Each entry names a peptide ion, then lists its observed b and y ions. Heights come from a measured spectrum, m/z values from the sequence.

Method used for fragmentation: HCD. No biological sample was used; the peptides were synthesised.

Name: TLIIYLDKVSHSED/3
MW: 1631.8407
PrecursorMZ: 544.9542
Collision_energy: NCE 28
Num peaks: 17
134.045 4 y1+
215.139 44 b2+
328.223 5 b3+
350.119 3 y3+
401.190 1 y7++
487.178 4 y4+
515.246 4 y9++
574.210 5 y5+
596.778 34 y10++
653.320 38 y11++
673.279 4 y6+
709.862 100 y12++
766.404 7 y13++
801.374 3 y7+
916.401 9 y8+
1029.485 8 y9+
1192.548 13 y10+

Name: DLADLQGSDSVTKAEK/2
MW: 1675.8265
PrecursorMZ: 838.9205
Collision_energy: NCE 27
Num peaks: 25
147.113 25 y1+
229.118 49 b2+
276.155 12 y2+
300.155 32 b3+
347.193 30 y3+
415.182 86 b4+
475.287 15 y4+
528.266 35 b5+
575.291 7 y11++
576.335 27 y5+
631.833 23 y12++
656.325 12 b6+
689.346 27 y13++
724.865 28 y14++
762.436 16 y7+
781.407 16 y15++
800.378 7 b8+
877.463 8 y8+
964.495 15 y9+
1021.516 100 y10+
1149.575 44 y11+
1262.659 17 y12+
1377.686 11 y13+
1448.723 12 y14+
1530.728 6 b15+

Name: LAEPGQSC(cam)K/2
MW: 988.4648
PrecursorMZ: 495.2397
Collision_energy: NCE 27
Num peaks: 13
147.113 2 y1+
185.128 57 b2+
290.131 2 y5++
307.143 2 y2+
314.171 19 b3+
338.658 24 y6++
394.175 19 y3+
403.179 4 y7++
522.234 1 y4+
579.255 7 y5+
676.308 100 y6+
805.351 20 y7+
876.388 12 y8+

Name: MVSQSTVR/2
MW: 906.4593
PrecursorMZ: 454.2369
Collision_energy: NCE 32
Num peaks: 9
175.119 6 y1+
231.116 13 b2+
274.187 1 y2+
318.148 2 b3+
375.235 3 y3+
462.267 15 y4+
590.326 8 y5+
677.358 100 y6+
776.426 15 y7+

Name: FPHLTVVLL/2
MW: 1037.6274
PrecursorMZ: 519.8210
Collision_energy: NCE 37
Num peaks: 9
132.102 100 y1+
245.128 6 b2+
245.186 76 y2+
348.197 24 b6++
382.187 40 b3+
495.271 32 b4+
596.319 27 b5+
695.388 74 b6+
794.456 47 b7+